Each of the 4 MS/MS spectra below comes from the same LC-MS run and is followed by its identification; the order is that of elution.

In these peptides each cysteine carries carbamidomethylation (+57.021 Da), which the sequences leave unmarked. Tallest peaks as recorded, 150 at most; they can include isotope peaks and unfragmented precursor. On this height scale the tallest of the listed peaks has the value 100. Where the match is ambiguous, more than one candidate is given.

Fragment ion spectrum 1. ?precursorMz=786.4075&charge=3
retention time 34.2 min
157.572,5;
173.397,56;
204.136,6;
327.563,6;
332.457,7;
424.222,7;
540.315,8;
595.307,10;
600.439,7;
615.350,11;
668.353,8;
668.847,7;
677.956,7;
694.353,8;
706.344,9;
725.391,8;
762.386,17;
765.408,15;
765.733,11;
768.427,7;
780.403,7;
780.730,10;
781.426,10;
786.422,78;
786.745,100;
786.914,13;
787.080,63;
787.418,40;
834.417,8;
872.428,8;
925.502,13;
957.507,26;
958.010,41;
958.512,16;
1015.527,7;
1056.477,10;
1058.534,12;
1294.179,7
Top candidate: AGLSDPHRPIGSFLFM(ox)GPTGVGK
Certainty: probable, 90%
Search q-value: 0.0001
Precursor neutral mass: 2356.201 Da
Ion assignments:
ion	m/z
y2	204.14
y6-18	540.32
y7	615.35
b13^2	668.35
y8	762.39
precursor-18^3	780.40
b8	834.42
y18^2	957.51
y18^2 iso1	958.01
y18^2 iso2	958.51
y20^2	1058.53

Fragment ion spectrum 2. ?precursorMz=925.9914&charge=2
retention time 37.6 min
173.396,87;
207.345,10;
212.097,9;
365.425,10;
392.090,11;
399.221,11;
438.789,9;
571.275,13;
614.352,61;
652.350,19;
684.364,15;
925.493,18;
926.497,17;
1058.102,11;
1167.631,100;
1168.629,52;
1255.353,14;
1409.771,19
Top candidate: GDLGVEIPVEEVPIEQK
Certainty: probable, 90%
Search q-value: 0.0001
Precursor neutral mass: 1849.968 Da
Ion assignments:
ion	m/z
b6	571.28
y5	614.35
b7	684.36
y10	1167.63
y10 iso1	1168.63
y12	1409.77

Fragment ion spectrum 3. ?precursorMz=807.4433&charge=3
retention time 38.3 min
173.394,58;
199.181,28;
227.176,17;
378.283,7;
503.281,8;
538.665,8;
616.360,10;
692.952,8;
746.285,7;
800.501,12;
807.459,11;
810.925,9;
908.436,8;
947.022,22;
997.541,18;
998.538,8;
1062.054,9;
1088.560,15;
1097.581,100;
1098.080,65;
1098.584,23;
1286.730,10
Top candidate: LIAETGAGQHGVATATAAALLGLDAK
Certainty: probable, 90%
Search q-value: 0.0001
Precursor neutral mass: 2419.308 Da
Ion assignments:
ion	m/z
a2	199.18
b2	227.18
y5	503.28
y6	616.36
y8	800.50
b18^2	810.93
y21^2	947.02
y22^2	997.54
y23^2	1062.05
y24-18^2	1088.56
y24^2	1097.58
y24^2 iso1	1098.08
y24^2 iso2	1098.58
y14	1286.73

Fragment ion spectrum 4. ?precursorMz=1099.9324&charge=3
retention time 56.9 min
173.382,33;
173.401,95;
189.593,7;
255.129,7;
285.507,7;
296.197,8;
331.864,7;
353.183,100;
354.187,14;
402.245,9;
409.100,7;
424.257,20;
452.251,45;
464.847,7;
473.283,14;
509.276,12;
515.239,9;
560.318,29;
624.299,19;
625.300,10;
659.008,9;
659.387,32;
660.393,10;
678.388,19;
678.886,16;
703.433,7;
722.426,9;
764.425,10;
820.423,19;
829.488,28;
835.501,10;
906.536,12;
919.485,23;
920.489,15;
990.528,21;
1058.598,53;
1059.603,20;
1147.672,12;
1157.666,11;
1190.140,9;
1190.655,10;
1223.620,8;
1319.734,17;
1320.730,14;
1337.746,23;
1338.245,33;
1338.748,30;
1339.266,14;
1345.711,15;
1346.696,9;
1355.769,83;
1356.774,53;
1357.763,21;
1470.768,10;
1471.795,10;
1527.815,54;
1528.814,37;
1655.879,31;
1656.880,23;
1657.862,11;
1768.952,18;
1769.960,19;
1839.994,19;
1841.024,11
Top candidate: (pyro)-QLQVGDPVVAIGNALALQGDPTVTQGIVSALNR
Certainty: secure, 99%
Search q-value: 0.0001
Precursor neutral mass: 3296.775 Da
Ion assignments:
ion	m/z
int(PVV)	296.20
b3	353.18
b3 iso1	354.19
y3	402.25
a4	424.26
b4	452.25
y4	473.28
b5	509.28
y5	560.32
b6	624.30
b6 iso1	625.30
y6	659.39
y6 iso1	660.39
y13^2	678.39
y13^2 iso1	678.89
b8	820.42
y8	829.49
b9	919.49
b9 iso1	920.49
b10	990.53
y10	1058.60
y10 iso1	1059.60
y11	1157.67
y27^2	1337.75
y27^2 iso1	1338.25
y27^2 iso2	1338.75
b14	1345.71
y13	1355.77
y13 iso1	1356.77
y15	1527.82
y15 iso1	1528.81
y16	1655.88
y16 iso1	1656.88
y17	1768.95
y17 iso1	1769.96
y18	1839.99

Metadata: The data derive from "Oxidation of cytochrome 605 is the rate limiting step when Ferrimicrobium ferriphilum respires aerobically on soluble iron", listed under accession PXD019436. Sample species: Ferrimicrobium acidiphilum DSM 19497. Experimental condition: run type: fraction series; strain: DSM 19497; material: cells; fraction: basic reverse phase fraction 05. Protein digestion was performed with trypsin. Instrument = Orbitrap Fusion; fragmentation = HCD.